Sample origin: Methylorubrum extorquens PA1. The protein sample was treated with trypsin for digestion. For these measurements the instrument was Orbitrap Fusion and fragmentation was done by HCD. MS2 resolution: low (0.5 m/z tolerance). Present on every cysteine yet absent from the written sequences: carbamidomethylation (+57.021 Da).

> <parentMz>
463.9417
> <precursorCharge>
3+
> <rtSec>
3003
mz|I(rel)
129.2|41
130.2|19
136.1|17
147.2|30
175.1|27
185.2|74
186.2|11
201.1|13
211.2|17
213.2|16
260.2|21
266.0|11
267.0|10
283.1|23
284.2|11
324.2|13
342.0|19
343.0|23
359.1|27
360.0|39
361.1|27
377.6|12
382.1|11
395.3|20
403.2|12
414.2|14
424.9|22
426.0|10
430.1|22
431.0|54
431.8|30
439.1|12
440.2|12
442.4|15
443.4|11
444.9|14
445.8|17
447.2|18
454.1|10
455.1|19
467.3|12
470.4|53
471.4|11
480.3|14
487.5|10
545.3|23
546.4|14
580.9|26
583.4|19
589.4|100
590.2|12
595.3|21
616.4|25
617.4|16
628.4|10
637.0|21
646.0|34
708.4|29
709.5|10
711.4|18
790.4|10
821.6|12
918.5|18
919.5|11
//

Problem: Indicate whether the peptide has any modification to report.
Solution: The answer is no.

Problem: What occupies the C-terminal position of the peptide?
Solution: That is lysine (K).

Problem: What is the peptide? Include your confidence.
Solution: VLAEEHQIPLLK
Reliability: 99%

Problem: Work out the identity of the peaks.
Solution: 129.2 (y1-H2O); 147.2 (y1); 185.2 (a2); 213.2 (b2); 260.2 (y2); 395.3 (b4-H2O or b7-H2O(2+)); 424.9 (y7(2+)); 431.0 (y11(3+)); 470.4 (y4); 471.4 (y4 isotope); 583.4 (y5); 589.4 (y10(2+)); 646.0 (y11(2+)); 711.4 (y6)

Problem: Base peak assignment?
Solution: m/z 589.4 represents y10(2+), namely the last 10 residues (AEEHQIPLLK), charge 2+.

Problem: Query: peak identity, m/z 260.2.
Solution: The peak at m/z 260.2 belongs to y2, i.e. the last 2 residues (LK), charge 1+.

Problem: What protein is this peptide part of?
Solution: Lactate utilization protein (KEC54_14750, A0AAX3W8V4), residues 441 to 452 (shared; other genes: 2).

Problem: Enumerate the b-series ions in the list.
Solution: b2.